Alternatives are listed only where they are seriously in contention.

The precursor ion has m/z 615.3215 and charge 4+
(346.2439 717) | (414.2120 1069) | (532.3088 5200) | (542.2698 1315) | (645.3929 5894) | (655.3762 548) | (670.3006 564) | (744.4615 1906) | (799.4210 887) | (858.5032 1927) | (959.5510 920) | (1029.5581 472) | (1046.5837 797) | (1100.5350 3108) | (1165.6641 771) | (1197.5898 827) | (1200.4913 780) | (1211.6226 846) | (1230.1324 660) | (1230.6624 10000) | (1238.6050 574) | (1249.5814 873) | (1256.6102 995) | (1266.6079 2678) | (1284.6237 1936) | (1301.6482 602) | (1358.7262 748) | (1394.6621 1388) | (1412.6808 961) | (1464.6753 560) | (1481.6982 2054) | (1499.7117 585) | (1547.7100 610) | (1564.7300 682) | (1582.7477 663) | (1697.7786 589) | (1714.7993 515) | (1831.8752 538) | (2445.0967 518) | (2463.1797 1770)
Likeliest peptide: unassigned
Neutral mass: 2457.257 Da

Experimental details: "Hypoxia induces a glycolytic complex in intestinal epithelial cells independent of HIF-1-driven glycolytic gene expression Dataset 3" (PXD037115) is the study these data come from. Organism: Homo sapiens. Sample conditions: strain: Caco-2; material: cells. Digestion of the proteins employed trypsin. Analysis was carried out on Q Exactive. Processing: isotope clusters collapsed and converted to charge 1; other peaks left as measured.